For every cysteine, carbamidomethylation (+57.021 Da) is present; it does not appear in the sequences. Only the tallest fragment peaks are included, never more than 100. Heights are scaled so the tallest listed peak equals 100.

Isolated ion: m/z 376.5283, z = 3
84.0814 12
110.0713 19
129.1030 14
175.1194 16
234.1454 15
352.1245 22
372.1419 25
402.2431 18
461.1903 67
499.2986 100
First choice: HDHAPAPGGIR
Posterior probability: 90%
Modifications: none; Bonds covered: 4 of 10; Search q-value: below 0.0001; Neutral mass: 1126.563 Da; Residues the ladder does not order: H1-A4, P5-A6, G8-I10
What each peak is: 110.07 immonium H, 175.12 y1, 372.14 b3-H2O, 402.24 y4, 461.19 b4, 499.30 y5

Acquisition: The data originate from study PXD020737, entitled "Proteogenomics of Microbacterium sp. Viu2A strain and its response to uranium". Material from Microbacterium sp. was analysed. The sample: strain: Viu2A. Protease: trypsin. These spectra were measured on Q Exactive HF.